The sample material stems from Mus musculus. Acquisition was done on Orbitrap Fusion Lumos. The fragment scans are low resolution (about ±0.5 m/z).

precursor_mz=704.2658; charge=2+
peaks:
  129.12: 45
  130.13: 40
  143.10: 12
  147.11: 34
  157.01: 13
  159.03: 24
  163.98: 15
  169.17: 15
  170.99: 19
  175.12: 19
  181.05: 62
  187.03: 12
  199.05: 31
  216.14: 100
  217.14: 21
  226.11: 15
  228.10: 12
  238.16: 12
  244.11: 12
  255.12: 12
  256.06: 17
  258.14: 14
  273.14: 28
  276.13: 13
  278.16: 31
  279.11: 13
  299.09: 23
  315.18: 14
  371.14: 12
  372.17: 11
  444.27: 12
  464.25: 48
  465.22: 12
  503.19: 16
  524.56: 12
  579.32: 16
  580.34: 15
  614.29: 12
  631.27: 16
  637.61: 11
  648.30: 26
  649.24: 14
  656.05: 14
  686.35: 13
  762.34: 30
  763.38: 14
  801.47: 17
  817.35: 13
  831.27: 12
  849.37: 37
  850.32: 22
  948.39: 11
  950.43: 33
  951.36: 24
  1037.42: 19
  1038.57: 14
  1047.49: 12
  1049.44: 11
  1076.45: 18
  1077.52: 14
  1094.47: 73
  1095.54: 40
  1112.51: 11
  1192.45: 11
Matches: {"SQGSTSNS(+79.97)DWMK": "moderate", "SQGSTS(+79.97)NSDWMK": "very low"}
Labelled peaks for the first candidate: {"147.11": "y1", "278.16": "y2", "464.25": "y3", "579.32": "y4", "1192.45": "y10", "216.14": "b2", "273.14": "b3", "129.12": "y1-H2O", "648.30": "y5-H3PO4", "762.34": "y6-H3PO4", "849.37": "y7-H3PO4", "950.43": "y8-H3PO4", "1037.42": "y9-H3PO4", "1094.47": "y10-H3PO4", "199.05": "b2-NH3", "255.12": "b3-H2O", "256.06": "b3-NH3", "444.27": "b5-NH3", "159.03": "W immonium", "465.22": "y3 13C", "649.24": "y5-H3PO4 13C", "763.38": "y6-H3PO4 13C", "850.32": "y7-H3PO4 13C", "951.36": "y8-H3PO4 13C", "1038.57": "y9-H3PO4 13C", "1095.54": "y10-H3PO4 13C"}